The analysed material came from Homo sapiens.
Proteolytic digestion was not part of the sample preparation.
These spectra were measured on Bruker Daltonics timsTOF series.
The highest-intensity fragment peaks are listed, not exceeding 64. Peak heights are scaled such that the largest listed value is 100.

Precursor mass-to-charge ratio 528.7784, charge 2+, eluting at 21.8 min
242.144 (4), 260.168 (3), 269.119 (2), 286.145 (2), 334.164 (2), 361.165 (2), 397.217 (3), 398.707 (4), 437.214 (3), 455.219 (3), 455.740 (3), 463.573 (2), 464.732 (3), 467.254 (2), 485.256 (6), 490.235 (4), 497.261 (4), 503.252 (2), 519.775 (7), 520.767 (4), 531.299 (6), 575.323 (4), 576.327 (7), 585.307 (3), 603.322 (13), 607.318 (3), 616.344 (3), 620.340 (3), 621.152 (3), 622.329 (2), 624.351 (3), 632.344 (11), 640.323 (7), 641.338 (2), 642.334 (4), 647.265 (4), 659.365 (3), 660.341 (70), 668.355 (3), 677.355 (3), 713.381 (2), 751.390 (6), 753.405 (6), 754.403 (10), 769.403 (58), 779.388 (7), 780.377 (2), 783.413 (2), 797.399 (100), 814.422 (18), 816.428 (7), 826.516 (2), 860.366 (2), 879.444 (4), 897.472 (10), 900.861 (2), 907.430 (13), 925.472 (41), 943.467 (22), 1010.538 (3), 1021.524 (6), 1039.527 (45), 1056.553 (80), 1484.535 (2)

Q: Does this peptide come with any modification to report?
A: No, none to report.

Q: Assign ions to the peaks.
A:
242.144: y2-H2O
260.168: y2
269.119: b2-NH3
286.145: b2
397.217: y3
437.214: y4-NH3
455.740: y8-NH3++
490.235: b4
519.775: p-H2O++
575.323: a5
585.307: b5-H2O
603.322: b5
607.318: y6-NH3
624.351: y6
632.344: a6
642.334: b6-H2O
660.341: b6
754.403: y7-NH3
769.403: a7
779.388: b7-H2O
780.377: b7-NH3
797.399: b7
897.472: a8
907.430: b8-H2O
925.472: b8
1056.553: p

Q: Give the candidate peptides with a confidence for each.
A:
#1 ERFGLGHQL (99%)

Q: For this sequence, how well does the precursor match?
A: Referenced to the computed m/z of 528.7829, the error is -8.5 ppm.

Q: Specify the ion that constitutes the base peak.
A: m/z 797.399 is assigned as b7, that is, the first 7 residues (ERFGLGH), charge 1+.